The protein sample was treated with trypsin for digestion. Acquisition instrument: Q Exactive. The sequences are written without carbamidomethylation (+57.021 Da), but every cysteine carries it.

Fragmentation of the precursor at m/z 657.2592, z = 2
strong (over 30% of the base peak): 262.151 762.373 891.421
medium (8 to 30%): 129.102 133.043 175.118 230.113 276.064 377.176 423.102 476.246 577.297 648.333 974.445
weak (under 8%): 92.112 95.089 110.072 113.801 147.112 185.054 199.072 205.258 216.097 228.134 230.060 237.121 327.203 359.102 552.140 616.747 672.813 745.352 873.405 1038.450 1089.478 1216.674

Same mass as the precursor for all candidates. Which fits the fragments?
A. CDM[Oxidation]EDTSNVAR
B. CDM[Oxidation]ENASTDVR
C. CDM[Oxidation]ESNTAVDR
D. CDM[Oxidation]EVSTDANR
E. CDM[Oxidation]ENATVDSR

Option E, CDM[Oxidation]ENATVDSR. Matches among the b and y ions: 7 for A, 9 for B, 7 for C, 7 for D and 12 for E.

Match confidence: confident
Ions assigned: {"133.043": "a1+", "175.118": "y1+", "262.151": "y2+", "276.064": "b2+", "359.102": "b3-CH4SO+", "377.176": "y3+", "423.102": "b3+", "476.246": "y4+", "552.140": "b4+", "577.297": "y5+", "648.333": "y6+", "745.352": "y7-NH3+", "762.373": "y7+", "873.405": "y8-H2O+", "891.421": "y8+", "1038.450": "y9+", "1089.478": "y10-CH4SO+"}